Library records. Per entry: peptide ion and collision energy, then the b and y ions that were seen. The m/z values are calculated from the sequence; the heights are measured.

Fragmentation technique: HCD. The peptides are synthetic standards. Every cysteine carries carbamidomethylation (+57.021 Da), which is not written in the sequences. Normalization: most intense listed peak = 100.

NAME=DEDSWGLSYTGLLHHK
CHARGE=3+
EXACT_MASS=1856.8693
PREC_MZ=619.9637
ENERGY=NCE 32
147.113|13 y1
245.077|100 b2
284.172|38 y2
352.714|3 y6++
360.104|36 b3
403.238|12 y7++
421.231|34 y3
447.136|15 b4
484.769|10 y8++
528.285|26 y9++
534.315|19 y4
584.827|13 y10++
613.338|62 y11++
647.399|7 y5
704.420|37 y6
706.378|26 y12++
749.894|18 y13++
805.468|45 y7
807.407|24 y14++
968.531|26 y8
1055.563|47 y9
1168.647|8 y10
1225.669|19 y11

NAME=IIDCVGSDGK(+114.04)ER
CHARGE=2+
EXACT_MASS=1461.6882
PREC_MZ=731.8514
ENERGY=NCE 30
175.119|3 y1
227.175|12 b2
304.162|4 y2
342.202|10 b3
502.233|7 b4
561.254|4 y9++
601.301|3 b5
603.321|16 y4
618.767|8 y10++
675.309|7 y11++
718.348|8 y5
805.380|17 y6
862.401|100 y7
961.470|25 y8
1121.500|15 y9
1236.527|47 y10

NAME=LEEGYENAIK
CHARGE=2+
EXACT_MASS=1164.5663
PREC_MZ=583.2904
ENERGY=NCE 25
147.113|12 y1
243.134|100 b2
260.197|4 y2
331.234|3 y3
372.177|12 b3
429.198|2 b4
445.277|7 y4
462.227|5 y8++
526.748|5 y9++
574.320|10 y5
592.261|2 b5
737.383|8 y6
794.404|36 y7
906.384|1 b8
923.447|95 y8
1019.468|1 b9
1052.490|14 y9

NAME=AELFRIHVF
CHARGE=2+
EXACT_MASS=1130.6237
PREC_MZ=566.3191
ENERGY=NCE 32
166.086|19 y1
201.087|35 b2
265.155|22 y2
314.171|7 b3
402.214|6 y3
434.245|100 b7++
466.279|12 y7++
483.780|21 b8++
515.298|1 y4
530.801|5 y8++
617.341|18 b5
671.399|9 y5
730.425|39 b6
818.467|29 y6
867.484|90 b7
931.551|39 y7
966.552|3 b8
1060.594|4 y8

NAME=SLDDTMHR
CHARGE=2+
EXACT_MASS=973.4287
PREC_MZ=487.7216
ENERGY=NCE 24
175.119|9 y1
201.123|33 b2
312.178|8 y2
316.150|8 b3
330.150|3 y5++
387.664|23 y6++
431.177|3 b4
443.218|8 y3
444.206|14 y7++
532.225|2 b5
544.266|15 y4
659.293|20 y5
774.320|100 y6
800.324|3 b7
887.404|1 y7

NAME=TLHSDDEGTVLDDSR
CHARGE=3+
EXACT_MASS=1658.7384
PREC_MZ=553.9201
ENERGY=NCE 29
175.119|4 y1
215.139|2 b2
262.151|49 y2
303.148|4 y5++
335.146|2 b6++
352.198|9 b3
352.682|2 y6++
377.178|19 y3
399.667|2 b7++
428.178|2 b8++
439.230|2 b4
478.701|4 b9++
492.205|56 y4
496.238|4 y9++
605.289|100 y5
669.284|10 b6
704.357|24 y6
798.326|10 b7
805.405|3 y7
855.348|15 b8
862.427|4 y8
956.396|21 b9
1055.464|6 b10

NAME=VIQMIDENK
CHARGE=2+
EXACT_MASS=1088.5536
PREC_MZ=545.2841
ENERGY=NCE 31
147.113|19 y1
213.160|51 b2
261.156|39 y2
309.658|7 y5++
341.218|33 b3
390.198|22 y3
439.208|9 y7++
472.259|7 b4
495.750|4 y8++
505.225|58 y4
618.309|53 y5
749.350|100 y6
877.408|97 y7
990.492|12 y8

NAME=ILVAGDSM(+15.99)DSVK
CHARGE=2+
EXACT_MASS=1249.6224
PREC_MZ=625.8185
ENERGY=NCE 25
147.113|3 y1
227.175|100 b2
326.244|32 b3
333.213|2 y3
397.281|13 b4
427.682|1 y8++
448.240|1 y4
454.302|2 b5
463.200|4 y9++
512.734|45 y10++
569.276|8 y11++
595.276|2 y5
682.308|8 y6
797.335|9 y7
854.356|63 y8
925.393|84 y9
1024.462|81 y10
1137.546|5 y11

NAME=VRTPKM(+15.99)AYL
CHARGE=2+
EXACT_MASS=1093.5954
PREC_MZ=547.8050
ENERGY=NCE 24
132.102|1 y1
256.177|6 b2
295.165|11 y2
357.224|6 b3
365.207|2 b6++
366.202|2 y3
400.726|17 b7++
482.258|100 b8++
513.238|3 y4
582.372|12 b5
729.408|7 b6
738.385|3 y6
800.445|8 b7
839.433|3 y7

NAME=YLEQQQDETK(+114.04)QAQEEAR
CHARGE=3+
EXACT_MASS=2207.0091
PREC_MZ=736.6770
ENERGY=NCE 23
175.119|4 y1
246.156|9 y2
277.155|30 b2
375.199|6 y3
406.197|17 b3
504.241|10 y4
534.256|7 b4
537.270|7 y8++
587.794|10 y9++
632.300|24 y5
662.314|8 b5
689.318|8 b10++
703.337|30 y6
709.829|18 y11++
753.347|5 b11++
773.858|16 y12++
790.373|6 b6
831.396|26 y7
837.888|28 y13++
901.917|27 y14++
905.400|9 b7
966.438|100 y15++
1022.980|11 y16++

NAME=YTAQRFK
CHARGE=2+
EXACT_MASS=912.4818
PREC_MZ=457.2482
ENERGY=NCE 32
147.113|9 y1
265.118|14 b2
294.181|2 y2
325.193|11 y5++
375.716|29 y6++
450.282|6 y3
578.341|18 y4
620.315|4 b5
649.378|100 y5
750.426|68 y6

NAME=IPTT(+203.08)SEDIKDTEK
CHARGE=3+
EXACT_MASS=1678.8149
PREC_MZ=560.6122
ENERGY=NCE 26
147.113|6 y1
211.144|27 b2
312.192|6 b3
367.208|3 y6++
377.203|6 y3
492.230|6 y4
620.325|6 y5
684.822|12 y10++
733.409|45 y6
735.346|61 y11++
783.873|100 y12++
848.436|3 y7
1064.511|6 y9

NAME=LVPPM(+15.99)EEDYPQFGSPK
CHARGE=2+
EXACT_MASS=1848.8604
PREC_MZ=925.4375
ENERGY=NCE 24
213.160|1 b2
244.166|2 y2
760.399|1 y7
770.835|2 y13++
819.361|100 y14++
923.462|2 y8

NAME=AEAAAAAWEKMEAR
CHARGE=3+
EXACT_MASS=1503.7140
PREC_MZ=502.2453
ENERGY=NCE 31
175.119|13 y1
201.087|85 b2
246.156|29 y2
272.124|23 b3
343.161|4 b4
375.199|7 y3
475.232|26 y7++
485.235|1 b6
506.239|20 y4
510.750|37 y8++
546.269|40 y9++
581.787|61 y10++
617.306|51 y11++
630.290|2 b12++
634.334|33 y5
652.824|100 y12++
717.346|9 y13++
763.377|44 y6
949.456|47 y7
1020.493|32 y8
1091.530|11 y9
1162.567|5 y10